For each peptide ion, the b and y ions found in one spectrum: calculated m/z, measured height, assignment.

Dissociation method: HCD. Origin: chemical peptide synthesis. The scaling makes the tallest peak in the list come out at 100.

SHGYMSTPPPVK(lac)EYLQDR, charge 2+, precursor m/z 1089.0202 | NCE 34
mz: 175.12, int: 21.6 (y1)
mz: 225.10, int: 43.6 (b2)
mz: 282.12, int: 42.9 (b3)
mz: 445.18, int: 35.5 (b4)
mz: 576.22, int: 19.9 (b5)
mz: 658.85, int: 11.9 (y10²⁺)
mz: 694.35, int: 10.7 (y5)
mz: 707.37, int: 10.1 (y11²⁺)
mz: 764.30, int: 10.0 (b7)
mz: 823.39, int: 5.8 (y6)
mz: 1219.63, int: 7.1 (y9)
mz: 1316.68, int: 22.0 (y10)
mz: 1413.74, int: 100.0 (y11)
mz: 1514.78, int: 14.7 (y12)
mz: 1601.82, int: 19.1 (y13)
mz: 1732.86, int: 15.9 (y14)
mz: 1952.94, int: 6.3 (y16)

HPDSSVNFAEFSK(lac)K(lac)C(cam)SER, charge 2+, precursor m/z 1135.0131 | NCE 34
mz: 175.12, int: 24.7 (y1)
mz: 235.12, int: 100.0 (b2)
mz: 304.16, int: 3.3 (y2)
mz: 350.15, int: 5.8 (b3)
mz: 391.19, int: 6.3 (y3)
mz: 623.28, int: 4.4 (b6)
mz: 1084.47, int: 3.8 (b10)
mz: 1385.64, int: 3.1 (y10)

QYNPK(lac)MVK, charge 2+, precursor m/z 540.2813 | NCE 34
mz: 147.11, int: 41.0 (y1)
mz: 246.18, int: 16.6 (y2)
mz: 292.13, int: 7.0 (b2)
mz: 337.70, int: 23.0 (y5²⁺)
mz: 377.22, int: 19.9 (y3)
mz: 394.72, int: 1.6 (y6²⁺)
mz: 406.17, int: 3.4 (b3)
mz: 503.22, int: 2.0 (b4)
mz: 577.34, int: 15.0 (y4)
mz: 674.39, int: 100.0 (y5)
mz: 788.43, int: 39.0 (y6)
mz: 834.38, int: 1.1 (b6)
mz: 951.50, int: 5.0 (y7)

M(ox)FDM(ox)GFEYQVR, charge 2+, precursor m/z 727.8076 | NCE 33
mz: 175.12, int: 100.0 (y1)
mz: 274.19, int: 29.4 (y2)
mz: 295.11, int: 27.8 (b2)
mz: 402.25, int: 27.8 (y3)
mz: 410.14, int: 24.4 (b3)
mz: 565.31, int: 46.8 (y4)
mz: 614.19, int: 15.6 (b5)
mz: 694.35, int: 44.6 (y5)
mz: 841.42, int: 13.3 (y6)
mz: 898.44, int: 59.2 (y7)